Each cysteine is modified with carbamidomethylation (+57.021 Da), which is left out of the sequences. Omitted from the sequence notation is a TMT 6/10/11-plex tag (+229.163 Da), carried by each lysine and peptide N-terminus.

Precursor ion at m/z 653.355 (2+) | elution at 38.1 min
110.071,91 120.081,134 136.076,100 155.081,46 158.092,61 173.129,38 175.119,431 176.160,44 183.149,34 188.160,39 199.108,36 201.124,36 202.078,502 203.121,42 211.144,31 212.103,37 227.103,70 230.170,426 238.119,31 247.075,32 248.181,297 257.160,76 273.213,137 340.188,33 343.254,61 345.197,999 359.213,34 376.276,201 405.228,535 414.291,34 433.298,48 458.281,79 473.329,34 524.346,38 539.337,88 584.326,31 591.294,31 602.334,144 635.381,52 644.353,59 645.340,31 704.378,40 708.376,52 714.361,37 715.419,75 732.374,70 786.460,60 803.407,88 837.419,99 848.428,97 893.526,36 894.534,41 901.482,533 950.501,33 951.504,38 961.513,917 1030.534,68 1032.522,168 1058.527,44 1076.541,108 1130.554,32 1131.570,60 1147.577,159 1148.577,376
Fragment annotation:
y1 +R	175.12
y3 +MV	405.23
y5 +AD	591.29
y6 +I	704.38
y8 +GS	848.43
y9 +L	961.51
b1 +N[Deamidated]	345.20
b2 +L	458.28
b4 +GS	602.33
b5 +I	715.42
b6 +A	786.46
b7 +D	901.48
b8 +M	1032.52
y1-NH3	158.09
y2-NH3	257.16
b4-H2O	584.33
parent-H2O²⁺	644.35
internal SI-CO	173.13
internal SI	201.12
internal DM	247.08
tag ion	230.17
Assignment: N[Deamidated]LGSIADMVR
Estimated confidence: 99%
Other candidates: nothing close
Modified residues: deamidation on N1
Chemical formula: C52[13C]4H97N14[15N]O18S
Monoisotopic mass: 1304.6961 Da
Backbone bonds with an ion: 8 of 9
Precursor neutral mass: 1304.695 Da

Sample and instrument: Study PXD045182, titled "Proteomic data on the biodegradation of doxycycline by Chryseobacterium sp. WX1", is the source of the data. Sample origin: Chryseobacterium sp. P567. Recorded for this sample: strain: WX1; material: cells; time: 24 h; medium: doxycycline degradation medium. Protein digestion was performed with trypsin. Acquisition details: instrument Orbitrap Exploris 480, fragmentation HCD.